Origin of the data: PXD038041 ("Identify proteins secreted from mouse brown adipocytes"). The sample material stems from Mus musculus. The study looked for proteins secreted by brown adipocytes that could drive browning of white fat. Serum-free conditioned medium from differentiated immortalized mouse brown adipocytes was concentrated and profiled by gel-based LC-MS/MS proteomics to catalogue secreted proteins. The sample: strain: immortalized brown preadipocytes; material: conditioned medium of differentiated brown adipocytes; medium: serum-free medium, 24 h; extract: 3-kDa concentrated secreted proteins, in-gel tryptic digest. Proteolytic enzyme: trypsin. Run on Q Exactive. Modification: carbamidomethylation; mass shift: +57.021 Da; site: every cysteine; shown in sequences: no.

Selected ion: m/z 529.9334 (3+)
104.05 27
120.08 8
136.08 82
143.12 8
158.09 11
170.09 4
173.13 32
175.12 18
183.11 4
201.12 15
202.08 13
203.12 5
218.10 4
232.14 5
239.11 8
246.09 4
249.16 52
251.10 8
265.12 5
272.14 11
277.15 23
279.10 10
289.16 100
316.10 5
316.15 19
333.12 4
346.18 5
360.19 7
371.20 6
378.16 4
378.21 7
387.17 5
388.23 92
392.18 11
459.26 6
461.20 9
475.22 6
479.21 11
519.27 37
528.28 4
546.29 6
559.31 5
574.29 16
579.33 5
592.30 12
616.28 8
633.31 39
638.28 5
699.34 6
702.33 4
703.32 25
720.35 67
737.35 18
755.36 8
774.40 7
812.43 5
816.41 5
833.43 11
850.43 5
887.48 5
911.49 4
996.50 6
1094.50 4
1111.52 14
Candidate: LYTVDYLSNMVGGR (prob. 0.99)
Elemental formula: C70H110N18O22S; Theoretical neutral mass: 1586.7763 Da; Mass error: +1.3 ppm; Bond coverage: 11 of 13; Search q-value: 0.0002; Protein: Bleomycin hydrolase (Blmh, Q8R016); Precursor neutral mass: 1586.778 Da
Explained peaks:
mz,ion
104.05,immonium M
136.08,immonium Y
158.09,y1-NH3+
173.13,int. TV-CO
175.12,y1+
183.11,int. TV-H2O
201.12,int. TV
202.08,int. SN
218.10,int. NM-CO
232.14,y2+
246.09,int. NM
249.16,a2+
251.10,int. DY-CO
265.12,int. YT
272.14,y3-NH3+
277.15,b2+
279.10,int. DY
289.16,y3+
316.15,int. TVD
333.12,int. SNM
360.19,b3-H2O+
371.20,y4-NH3+
388.23,y4+
392.18,int. DYL
459.26,b4-H2O+
479.21,int. YTVD
519.27,y5+
574.29,b5-H2O+
592.30,b5+
616.28,y6-NH3+
633.31,y6+
702.33,y7-H2O+
703.32,y7-NH3+
720.35,y7+
737.35,b6-H2O+
755.36,b6+
816.41,y8-NH3+
833.43,y8+
850.43,b7-H2O+
996.50,y9+
1094.50,y10-NH3+
1111.52,y10+